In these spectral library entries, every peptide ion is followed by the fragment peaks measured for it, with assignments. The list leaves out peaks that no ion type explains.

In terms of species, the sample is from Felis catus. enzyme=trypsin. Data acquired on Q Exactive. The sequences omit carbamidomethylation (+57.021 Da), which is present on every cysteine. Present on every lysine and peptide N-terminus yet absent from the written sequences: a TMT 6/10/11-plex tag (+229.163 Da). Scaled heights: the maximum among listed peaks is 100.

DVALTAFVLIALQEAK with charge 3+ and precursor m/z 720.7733
101.072 11 = immonium Q
120.081 100 = immonium F
157.133 3 = internal AL-CO
173.092 3 = internal TA
185.128 4 = internal AL
199.181 5 = internal LI-CO
227.175 6 = internal LI
230.114 3 = internal QE-CO
230.170 39 = whole tag
240.099 3 = internal QE-H2O
242.151 4 = internal LQ
258.109 13 = internal QE
376.277 43 = y1
400.740 31 = y5-NH3++
447.312 50 = y2
515.302 5 = b3
558.342 5 = y3-H2O
576.356 36 = y3
628.385 16 = b4
687.389 14 = y4-NH3
704.415 38 = y4
711.418 16 = b5-H2O
729.435 21 = b5
782.455 17 = b6-H2O
800.473 71 = b6
817.497 28 = y5
888.533 24 = y6
947.538 65 = b7
1001.607 11 = y7
1046.610 29 = b8
Conf.: almost certain, 99%

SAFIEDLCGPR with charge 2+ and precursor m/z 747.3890
102.055 7 = immonium E
112.087 9 = immonium R-NH3
120.081 37 = immonium F
133.044 10 = immonium C(cam)
158.093 7 = y1-NH3
175.119 25 = y1
230.170 100 = whole tag
255.145 9 = y2-NH3
272.171 2 = y2
289.206 9 = a1
312.166 13 = y3-NH3
317.201 16 = b1
329.192 3 = y3
360.242 6 = a2
388.239 10 = b2
472.198 5 = y4-NH3
535.309 10 = b3
602.306 25 = y5
648.386 8 = b4
717.331 3 = y6
738.876 6 = parent-NH3++
777.427 8 = b5
892.460 23 = b6
959.464 2 = y8
1106.535 5 = y9
1319.629 2 = b10
Conf.: almost certain, 99%

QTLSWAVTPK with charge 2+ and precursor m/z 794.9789
101.072 3 = immonium Q
159.092 6 = immonium W
183.113 2 = internal LS-H2O
197.129 4 = internal TL-H2O
201.124 2 = internal LS
215.140 2 = internal TL
230.170 75 = whole tag
274.119 3 = internal SW
330.235 13 = a1
345.156 3 = internal SWA
358.229 28 = b1
376.276 24 = y1
431.282 5 = a2
459.277 24 = b2
473.329 100 = y2
544.371 5 = a3
554.352 3 = b3-H2O
556.368 2 = y3-H2O
572.356 16 = b3
574.377 24 = y3
631.400 3 = a4
641.383 7 = b4-H2O
659.393 26 = b4
673.446 10 = y4
744.483 13 = y5
785.974 5 = parent-H2O++
786.471 6 = parent-NH3++
817.478 8 = a5
827.463 7 = b5-H2O
845.473 13 = b5
888.518 2 = a6
916.510 27 = b6
930.564 7 = y6
1015.577 18 = b7
1017.594 8 = y7
1098.613 2 = b8-H2O
1116.628 13 = b8
1231.734 5 = y9
Conf.: almost certain, 99%